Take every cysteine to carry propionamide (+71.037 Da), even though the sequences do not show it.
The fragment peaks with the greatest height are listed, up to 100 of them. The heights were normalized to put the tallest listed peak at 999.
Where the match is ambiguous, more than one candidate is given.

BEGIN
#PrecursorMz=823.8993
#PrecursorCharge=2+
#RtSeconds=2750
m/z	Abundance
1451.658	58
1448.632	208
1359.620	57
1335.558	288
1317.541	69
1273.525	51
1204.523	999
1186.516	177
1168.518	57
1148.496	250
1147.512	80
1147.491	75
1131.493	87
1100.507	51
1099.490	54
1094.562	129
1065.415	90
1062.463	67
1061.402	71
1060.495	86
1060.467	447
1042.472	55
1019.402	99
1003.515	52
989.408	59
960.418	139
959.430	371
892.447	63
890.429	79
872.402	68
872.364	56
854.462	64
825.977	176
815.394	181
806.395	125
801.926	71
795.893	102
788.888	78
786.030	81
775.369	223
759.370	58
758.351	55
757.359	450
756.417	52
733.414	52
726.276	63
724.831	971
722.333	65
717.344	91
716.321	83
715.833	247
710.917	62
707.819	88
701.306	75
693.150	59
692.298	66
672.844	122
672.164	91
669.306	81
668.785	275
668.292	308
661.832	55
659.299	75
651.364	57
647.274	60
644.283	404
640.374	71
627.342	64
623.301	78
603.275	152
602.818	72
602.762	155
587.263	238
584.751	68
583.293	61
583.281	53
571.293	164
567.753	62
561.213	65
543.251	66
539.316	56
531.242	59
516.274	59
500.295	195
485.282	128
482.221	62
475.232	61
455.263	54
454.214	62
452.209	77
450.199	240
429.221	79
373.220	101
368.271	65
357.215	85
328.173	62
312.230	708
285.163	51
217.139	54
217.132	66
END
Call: VVLMGSTSDLGHCEK (99%)
Modifications: only the fixed ones
Elemental formula: C68H115N19O24S2
Calculated monoisotopic mass: 1645.7804 Da
Precursor mass error: +2.2 ppm
Taxon: Homo sapiens
Observed mass: 1645.784 Da
Termini: one end was not made by the enzyme
Order not fixed by the main ion series: C13-K15
Peak identities: y11 at 1204.523 | y13++ at 724.831 | b3 at 312.230 | y6 at 757.359 | y9 at 1060.467 | y5 at 644.283 | y8 at 959.430 | y12++ at 668.292 | y12 at 1335.558 | y13-H2O++ at 715.833 | y3 at 450.199 | y4 at 587.263 | y13 at 1448.632 | b5 at 500.295 | p-NH3++ at 815.394 | y11-H2O at 1186.516 | y11++ at 602.762 | y13-NH3++ at 716.321 | y10 at 1147.512 | b9 at 890.429 | y12-H2O at 1317.541 | y7 at 872.402 | internal-LGHC at 482.221 | y9-H2O at 1042.472 | b10 at 1003.515

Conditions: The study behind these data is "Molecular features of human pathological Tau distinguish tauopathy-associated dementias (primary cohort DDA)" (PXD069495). This one is from Homo sapiens. The sample: material: cerebral cortex; clinical group: chronic traumatic encephalopathy; extract: sarkosyl-insoluble fraction. The proteins had been digested by trypsin. Data were collected on timsTOF Pro.